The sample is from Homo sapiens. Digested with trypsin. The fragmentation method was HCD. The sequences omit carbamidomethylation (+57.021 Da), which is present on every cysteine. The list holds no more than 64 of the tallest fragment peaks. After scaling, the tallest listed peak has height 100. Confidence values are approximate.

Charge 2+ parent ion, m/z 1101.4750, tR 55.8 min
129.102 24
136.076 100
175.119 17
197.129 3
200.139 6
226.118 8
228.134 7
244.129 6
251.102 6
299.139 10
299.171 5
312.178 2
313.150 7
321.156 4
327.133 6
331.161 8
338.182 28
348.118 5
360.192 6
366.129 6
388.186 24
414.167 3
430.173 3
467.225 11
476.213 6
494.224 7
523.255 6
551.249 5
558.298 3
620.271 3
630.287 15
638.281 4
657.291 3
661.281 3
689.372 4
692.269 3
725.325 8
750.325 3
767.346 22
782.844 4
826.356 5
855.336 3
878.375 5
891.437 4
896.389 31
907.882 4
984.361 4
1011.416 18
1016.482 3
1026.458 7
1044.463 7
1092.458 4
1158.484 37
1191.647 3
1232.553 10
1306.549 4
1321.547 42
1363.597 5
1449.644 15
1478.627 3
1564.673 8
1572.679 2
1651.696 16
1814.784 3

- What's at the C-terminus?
  R (arginine).

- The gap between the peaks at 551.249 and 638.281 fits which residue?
  gap=87.032; residue=serine (S); residue mass=87.032

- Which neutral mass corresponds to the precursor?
  2200.935 Da, which is the difference m/z − 1.00728 multiplied by 2.

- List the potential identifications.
  * (-17.03)-QIYYSDKYFDEHYEYR 99%

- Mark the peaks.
  175.119 -> y1 +R | 338.182 -> y2 +Y | 467.225 -> y3 +E | 630.287 -> y4 +Y | 767.346 -> y5 +H | 896.389 -> y6 +E | 1011.416 -> y7 +D | 1158.484 -> y8 +F | 1321.547 -> y9 +Y | 661.281 -> y9 2+ | 1449.644 -> y10 +K | 725.325 -> y10 2+ | 1564.673 -> y11 +D | 782.844 -> y11 2+ | 1651.696 -> y12 +S | 826.356 -> y12 2+ | 907.882 -> y13 2+ +Y | 388.186 -> b3 +(-17.03)-QIY | 551.249 -> b4 +Y | 638.281 -> b5 +S | 1044.463 -> b8 +DKY | 321.156 -> y2-NH3 | 750.325 -> y5-NH3 | 878.375 -> y6-H2O | 620.271 -> b5-H2O | 1026.458 -> b8-H2O | 197.129 -> a2 | 360.192 -> a3 | 523.255 -> a4 | 244.129 -> DK internal | 251.102 -> YS internal | 299.139 -> YY-CO internal | 313.150 -> SDK-H2O internal | 327.133 -> YY internal | 331.161 -> SDK internal | 348.118 -> YSD-H2O internal | 366.129 -> YSD internal | 414.167 -> YYS internal | 430.173 -> EHY internal | 494.224 -> YSDK internal | 136.076 -> Imm-Y

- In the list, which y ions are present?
  y1, y2, y3, y4, y5, y6, y7, y8, y9, y10, y11, y12 and y13.

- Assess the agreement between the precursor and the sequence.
  Referenced to the computed m/z of 1101.4762, the error is -1.1 ppm.

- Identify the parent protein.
  Cyclin-dependent kinases regulatory subunit 2 (CKS2, P33552), residues 5 to 20.

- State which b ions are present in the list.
  b3, b4, b5 and b8.